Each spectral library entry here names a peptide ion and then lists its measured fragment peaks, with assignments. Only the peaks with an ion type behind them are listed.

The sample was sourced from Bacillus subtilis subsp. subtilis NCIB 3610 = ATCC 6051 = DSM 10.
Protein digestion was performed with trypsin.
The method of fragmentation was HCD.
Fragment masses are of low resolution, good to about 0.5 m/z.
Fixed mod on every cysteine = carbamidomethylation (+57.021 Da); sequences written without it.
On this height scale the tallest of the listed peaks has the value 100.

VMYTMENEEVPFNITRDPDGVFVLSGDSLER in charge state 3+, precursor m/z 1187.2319
[203.14,14] [a_2] [231.14,17] [b_2] [394.17,5] [b_3] [495.20,6] [b_4] [504.27,22] [y_4]
[505.26,3] [y_4 isotope] [626.23,3] [b_5] [755.35,2] [b_6] [876.50,5] [y_8] [975.45,4] [y_9]
[1122.82,14] [y_10] [1127.37,3] [b_9] [1168.08,100] [y_21++] [1170.24,2] [b_20++]
Estimated confidence: confident, 99%

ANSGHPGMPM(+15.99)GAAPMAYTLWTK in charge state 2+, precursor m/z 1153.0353
[248.14,46] [y_2] [434.24,48] [y_3] [439.22,68] [a_5] [449.00,8] [b_5-H2O] [467.22,100] [b_5]
[468.16,29] [b_5 isotope] [547.15,40] [y_4 or b_6-NH3] [564.21,13] [b_6] [621.25,19] [b_7] [648.31,14] [y_5]
[724.27,13] [a_8] [752.27,41] [b_8] [811.39,12] [y_6] [1110.51,18] [y_9] [1111.45,15] [y_9 isotope]
[1195.48,11] [b_13]
Estimated confidence: probable, 90%
Next best: ANSGHPGMPMGAAPM(+15.99)AYTLWTK, unlikely, 5%

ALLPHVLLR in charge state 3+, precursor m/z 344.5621
[288.19,5] [y_2] [319.31,100] [y_5++] [367.91,79] [y_6++] [401.19,32] [y_3] [402.15,6] [y_3 isotope]
[500.26,63] [y_4] [501.26,13] [y_4 isotope] [637.35,34] [y_5] [638.29,10] [y_5 isotope] [717.38,4] [y_6-NH3]
[734.35,21] [y_6] [735.36,8] [y_6 isotope]
Estimated confidence: confident, 99%

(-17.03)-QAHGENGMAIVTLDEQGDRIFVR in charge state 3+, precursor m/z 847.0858
[274.13,21] [y_2] [292.18,68] [a_3] [320.11,100] [b_3] [345.77,25] [y_5++] [377.15,55] [b_4]
[506.10,38] [b_5] [507.20,13] [b_5 isotope] [534.23,13] [y_4] [620.11,25] [b_6] [677.21,13] [b_7]
[690.32,23] [y_5] [774.60,25] [y_13++] [879.20,23] [b_9] [1082.48,18] [y_19++]
Estimated confidence: confident, 99%

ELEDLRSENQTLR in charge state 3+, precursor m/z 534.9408
[215.18,37] [a_2] [389.23,42] [y_3] [502.20,17] [y_8++] [517.19,25] [y_4] [559.03,100] [y_9++]
[616.43,71] [y_10++] [631.28,13] [y_5] [680.97,85] [y_11++]
Estimated confidence: confident, 99%